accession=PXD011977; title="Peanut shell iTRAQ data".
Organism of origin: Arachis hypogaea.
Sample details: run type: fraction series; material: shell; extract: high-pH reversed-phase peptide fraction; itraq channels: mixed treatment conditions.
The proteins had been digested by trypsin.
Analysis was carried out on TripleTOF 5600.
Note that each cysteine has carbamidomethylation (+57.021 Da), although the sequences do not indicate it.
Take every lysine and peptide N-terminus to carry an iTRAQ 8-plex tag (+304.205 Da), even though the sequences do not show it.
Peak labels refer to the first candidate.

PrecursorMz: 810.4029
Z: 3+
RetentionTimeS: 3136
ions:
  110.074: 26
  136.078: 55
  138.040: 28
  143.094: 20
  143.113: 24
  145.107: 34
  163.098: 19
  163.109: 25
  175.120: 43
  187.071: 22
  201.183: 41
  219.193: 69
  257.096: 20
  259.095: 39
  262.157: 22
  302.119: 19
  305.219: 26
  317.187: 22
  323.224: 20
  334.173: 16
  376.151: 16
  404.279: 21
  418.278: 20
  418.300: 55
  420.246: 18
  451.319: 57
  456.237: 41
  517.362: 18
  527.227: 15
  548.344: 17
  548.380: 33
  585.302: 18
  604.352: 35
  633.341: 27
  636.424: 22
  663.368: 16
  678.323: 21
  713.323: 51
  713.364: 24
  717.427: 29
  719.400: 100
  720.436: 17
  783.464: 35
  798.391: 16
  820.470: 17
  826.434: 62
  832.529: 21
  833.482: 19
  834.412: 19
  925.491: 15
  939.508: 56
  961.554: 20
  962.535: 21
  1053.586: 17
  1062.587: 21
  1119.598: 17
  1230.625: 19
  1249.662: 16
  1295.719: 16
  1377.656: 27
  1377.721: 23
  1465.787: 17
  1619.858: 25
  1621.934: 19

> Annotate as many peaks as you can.
719.400: b3 | 826.434: y7 | 939.508: y8 | 418.300: b1 | 713.323: y6 | 175.120: y1 | 456.237: y4 | 1377.656: b9 | 305.219: intact tag | 110.074: Imm-H | 262.157: y2 | 1062.587: b6 | 961.554: b5 | 1230.625: b8-H2O | 585.302: y5 | 1119.598: b7

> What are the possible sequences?
LWDIETGEELLLQEGHSR (99%)

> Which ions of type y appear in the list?
y1, y2, y4, y5, y6, y7 and y8.

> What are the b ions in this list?
b1, b3, b5, b6, b7 and b9.

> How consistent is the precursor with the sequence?
Against the calculated m/z of 810.4253, the error is -27.7 ppm.